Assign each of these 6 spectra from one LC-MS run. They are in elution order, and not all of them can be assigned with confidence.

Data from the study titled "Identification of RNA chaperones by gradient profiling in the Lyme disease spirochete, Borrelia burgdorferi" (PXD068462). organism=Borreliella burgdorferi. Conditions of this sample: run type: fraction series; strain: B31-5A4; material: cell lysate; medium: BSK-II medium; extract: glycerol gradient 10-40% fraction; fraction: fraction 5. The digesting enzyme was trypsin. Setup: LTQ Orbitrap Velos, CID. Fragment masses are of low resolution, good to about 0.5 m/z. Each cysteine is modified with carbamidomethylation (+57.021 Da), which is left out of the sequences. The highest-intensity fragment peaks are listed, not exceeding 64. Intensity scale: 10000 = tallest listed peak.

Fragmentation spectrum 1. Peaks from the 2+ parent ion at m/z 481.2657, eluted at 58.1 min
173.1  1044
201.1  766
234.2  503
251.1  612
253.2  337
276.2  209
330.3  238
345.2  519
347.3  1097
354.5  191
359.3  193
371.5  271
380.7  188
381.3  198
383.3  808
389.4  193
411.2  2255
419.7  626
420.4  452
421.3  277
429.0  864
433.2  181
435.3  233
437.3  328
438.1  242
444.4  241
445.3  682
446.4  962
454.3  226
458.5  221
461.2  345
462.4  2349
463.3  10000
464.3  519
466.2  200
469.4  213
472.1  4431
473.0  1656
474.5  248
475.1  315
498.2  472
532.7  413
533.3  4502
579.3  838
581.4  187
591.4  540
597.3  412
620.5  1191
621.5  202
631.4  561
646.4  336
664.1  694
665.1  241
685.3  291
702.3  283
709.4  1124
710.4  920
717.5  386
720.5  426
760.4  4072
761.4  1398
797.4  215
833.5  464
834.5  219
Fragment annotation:
y2: 234.2
y3: 347.3
y4: 446.4
y5: 533.3
y6: 646.4
y7: 717.5
b4: 429.0
y3-NH3: 330.3
b4-H2O: 411.2
b5-H2O: 498.2
b6-H2O: 597.3
b8-H2O: 797.4
precursor-H2O^2: 472.1
Top hit: EDALSVLSK
Probability: 80%
Alternatives: none in contention

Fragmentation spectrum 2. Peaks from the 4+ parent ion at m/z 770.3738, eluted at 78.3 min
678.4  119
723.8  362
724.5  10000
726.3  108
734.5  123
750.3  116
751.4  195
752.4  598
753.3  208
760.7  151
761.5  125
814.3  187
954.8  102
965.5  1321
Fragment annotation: nothing assigned
Top hit: no confident match

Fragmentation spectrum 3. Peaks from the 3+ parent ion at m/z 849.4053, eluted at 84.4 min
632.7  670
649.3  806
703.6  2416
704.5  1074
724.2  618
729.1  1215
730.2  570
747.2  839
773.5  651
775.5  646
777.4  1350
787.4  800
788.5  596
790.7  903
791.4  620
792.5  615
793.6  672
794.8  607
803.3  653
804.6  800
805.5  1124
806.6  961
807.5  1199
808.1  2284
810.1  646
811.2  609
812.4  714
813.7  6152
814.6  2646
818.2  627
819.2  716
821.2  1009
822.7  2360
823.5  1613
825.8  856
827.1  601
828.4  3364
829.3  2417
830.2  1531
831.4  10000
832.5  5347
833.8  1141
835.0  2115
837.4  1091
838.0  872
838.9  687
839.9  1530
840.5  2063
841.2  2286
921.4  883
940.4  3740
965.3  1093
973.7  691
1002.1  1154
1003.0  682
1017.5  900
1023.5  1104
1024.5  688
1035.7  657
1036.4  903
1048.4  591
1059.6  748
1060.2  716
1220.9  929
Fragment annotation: nothing assigned
Top hit: not identified

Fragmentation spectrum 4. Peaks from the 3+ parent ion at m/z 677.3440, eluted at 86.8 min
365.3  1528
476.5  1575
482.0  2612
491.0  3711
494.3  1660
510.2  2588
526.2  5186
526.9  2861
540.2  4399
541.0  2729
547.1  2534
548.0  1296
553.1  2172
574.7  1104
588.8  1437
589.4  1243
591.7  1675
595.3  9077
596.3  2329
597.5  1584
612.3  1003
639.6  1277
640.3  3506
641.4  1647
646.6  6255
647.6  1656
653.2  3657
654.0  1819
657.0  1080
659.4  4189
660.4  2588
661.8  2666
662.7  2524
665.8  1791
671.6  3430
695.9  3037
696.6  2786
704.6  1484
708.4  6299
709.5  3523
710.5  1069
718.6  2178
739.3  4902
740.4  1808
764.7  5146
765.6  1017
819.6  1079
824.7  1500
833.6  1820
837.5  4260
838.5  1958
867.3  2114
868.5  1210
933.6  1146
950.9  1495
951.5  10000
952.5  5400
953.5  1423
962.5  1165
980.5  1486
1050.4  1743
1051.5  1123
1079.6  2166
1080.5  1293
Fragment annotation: nothing assigned
Top hit: unidentified

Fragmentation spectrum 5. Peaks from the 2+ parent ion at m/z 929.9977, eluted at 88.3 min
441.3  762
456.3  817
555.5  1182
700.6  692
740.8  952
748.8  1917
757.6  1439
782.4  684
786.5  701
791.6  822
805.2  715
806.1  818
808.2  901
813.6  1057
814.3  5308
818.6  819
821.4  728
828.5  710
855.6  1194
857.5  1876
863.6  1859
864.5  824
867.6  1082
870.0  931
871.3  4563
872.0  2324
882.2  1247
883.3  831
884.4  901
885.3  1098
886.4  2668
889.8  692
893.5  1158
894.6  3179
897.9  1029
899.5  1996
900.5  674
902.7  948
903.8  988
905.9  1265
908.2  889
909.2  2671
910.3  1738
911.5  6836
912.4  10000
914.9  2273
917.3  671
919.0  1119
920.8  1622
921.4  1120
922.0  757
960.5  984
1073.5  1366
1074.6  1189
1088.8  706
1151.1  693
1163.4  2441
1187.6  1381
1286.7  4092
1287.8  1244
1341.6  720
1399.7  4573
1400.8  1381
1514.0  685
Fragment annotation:
y7: 786.5
y8: 899.5
y12: 1341.6
b8: 960.5
b9: 1073.5
b10: 1187.6
b11: 1286.7
b12: 1399.7
b13^2: 757.6
b14^2: 814.3
b7-H2O or b15^2: 871.3
precursor-H2O^2: 920.8
y8 iso1: 900.5
b11 iso1: 1287.8
b12 iso1: 1400.8
Top hit: KEFIEQNALNVINLDV
Probability: 98%
Alternatives: none in contention
Modifications: none
Theoretical neutral mass: 1857.9836 Da
Precursor error: -1.5 ppm
Share of listed intensity explained: 30%
Backbone bonds with an ion: 8 of 15
Order not shown by the fragments: K1-I4, E5-A8, D15-V16

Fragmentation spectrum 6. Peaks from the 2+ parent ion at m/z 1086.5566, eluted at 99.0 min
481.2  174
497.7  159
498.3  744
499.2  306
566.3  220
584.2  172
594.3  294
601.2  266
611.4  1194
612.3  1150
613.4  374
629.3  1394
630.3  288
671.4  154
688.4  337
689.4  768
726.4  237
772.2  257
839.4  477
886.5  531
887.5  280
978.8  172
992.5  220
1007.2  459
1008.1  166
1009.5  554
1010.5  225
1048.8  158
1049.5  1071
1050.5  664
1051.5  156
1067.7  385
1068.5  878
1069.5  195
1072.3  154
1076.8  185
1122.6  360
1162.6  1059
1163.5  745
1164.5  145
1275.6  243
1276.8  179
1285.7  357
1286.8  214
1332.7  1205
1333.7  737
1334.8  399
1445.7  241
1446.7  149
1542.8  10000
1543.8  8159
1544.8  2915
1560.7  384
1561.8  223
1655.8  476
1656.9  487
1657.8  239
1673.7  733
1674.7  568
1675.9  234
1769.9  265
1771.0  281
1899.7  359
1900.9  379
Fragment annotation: nothing assigned
Top hit: unidentified